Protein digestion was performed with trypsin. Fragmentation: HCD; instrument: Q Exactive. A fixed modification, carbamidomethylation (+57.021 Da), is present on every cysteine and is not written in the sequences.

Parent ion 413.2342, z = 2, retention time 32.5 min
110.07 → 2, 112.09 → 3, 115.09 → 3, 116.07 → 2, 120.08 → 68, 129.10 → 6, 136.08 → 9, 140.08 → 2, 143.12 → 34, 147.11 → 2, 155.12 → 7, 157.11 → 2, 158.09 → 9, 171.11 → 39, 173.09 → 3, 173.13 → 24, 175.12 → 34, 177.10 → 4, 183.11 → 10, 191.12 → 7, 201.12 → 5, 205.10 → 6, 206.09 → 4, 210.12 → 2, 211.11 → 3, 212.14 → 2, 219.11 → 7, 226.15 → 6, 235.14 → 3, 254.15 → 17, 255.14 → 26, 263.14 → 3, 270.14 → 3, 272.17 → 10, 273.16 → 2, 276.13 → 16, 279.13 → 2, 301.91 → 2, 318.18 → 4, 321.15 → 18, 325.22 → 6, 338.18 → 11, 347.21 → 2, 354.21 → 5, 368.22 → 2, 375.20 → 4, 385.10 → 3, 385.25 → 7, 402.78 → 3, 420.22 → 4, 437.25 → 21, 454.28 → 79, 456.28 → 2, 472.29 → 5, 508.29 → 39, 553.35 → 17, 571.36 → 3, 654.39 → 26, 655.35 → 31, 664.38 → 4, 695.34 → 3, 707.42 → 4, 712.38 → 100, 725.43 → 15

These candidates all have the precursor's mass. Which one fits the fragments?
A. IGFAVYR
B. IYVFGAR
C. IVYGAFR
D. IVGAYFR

Select A (IGFAVYR). Matched b and y ions per candidate: 8 for A, 2 for B, 2 for C and 2 for D.

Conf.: 99%
Matched peaks: y1 = 175.12 | y2 = 338.18 | y3 = 437.25 | y4 = 508.29 | y5 = 655.35 | y6 = 712.38 | b2 = 171.11 | b3 = 318.18 | y1-18 = 157.11 | y1-17 = 158.09 | y2-17 = 321.15 | y3-17 = 420.22 | y6-17 = 695.34 | a2 = 143.12 | internal GF-28 = 177.10 | internal FA-28 = 191.12 | internal GF = 205.10 | internal FA = 219.11 | internal VY-28 = 235.14 | internal VY = 263.14 | internal GFA = 276.13 | internal GFAV = 375.20 | Imm-R-17 = 112.09 | Imm-F = 120.08 | Imm-Y = 136.08